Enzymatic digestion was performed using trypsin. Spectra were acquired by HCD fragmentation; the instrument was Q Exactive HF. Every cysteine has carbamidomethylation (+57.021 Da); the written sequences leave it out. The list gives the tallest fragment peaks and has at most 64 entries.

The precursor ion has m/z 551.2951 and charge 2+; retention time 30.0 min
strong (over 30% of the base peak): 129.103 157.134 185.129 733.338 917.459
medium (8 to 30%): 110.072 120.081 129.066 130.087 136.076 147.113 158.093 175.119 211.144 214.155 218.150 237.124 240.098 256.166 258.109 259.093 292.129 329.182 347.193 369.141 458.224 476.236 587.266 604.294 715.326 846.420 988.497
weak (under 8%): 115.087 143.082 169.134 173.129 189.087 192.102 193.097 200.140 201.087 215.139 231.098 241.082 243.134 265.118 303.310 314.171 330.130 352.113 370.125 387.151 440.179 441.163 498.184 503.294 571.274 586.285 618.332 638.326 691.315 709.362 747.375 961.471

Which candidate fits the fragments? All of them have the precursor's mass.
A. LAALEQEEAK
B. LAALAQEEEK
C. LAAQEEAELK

It's A: LAALEQEEAK. Per candidate, the matched b and y ions number 11 for A, 7 for B and 6 for C.

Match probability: 99%
Marked peaks:
* 147.113 = y1
* 218.150 = y2
* 347.193 = y3
* 476.236 = y4
* 604.294 = y5
* 733.338 = y6
* 846.420 = y7
* 917.459 = y8
* 988.497 = y9
* 185.129 = b2
* 256.166 = b3
* 129.103 = y1-H2O
* 130.087 = y1-NH3
* 200.140 = y2-H2O
* 329.182 = y3-H2O
* 458.224 = y4-H2O
* 586.285 = y5-H2O
* 587.266 = y5-NH3
* 715.326 = y6-H2O
* 157.134 = a2
* 115.087 = int AA-CO
* 143.082 = int AA
* 201.087 = int EA
* 215.139 = int LE-CO
* 231.098 = int EE-CO
* 240.098 = int EQ-H2O
* 241.082 = int EE-H2O
* 243.134 = int LE
* 258.109 = int EQ
* 259.093 = int EE
* 314.171 = int ALE
* 330.130 = int EEA
* 369.141 = int EQE-H2O
* 387.151 = int EQE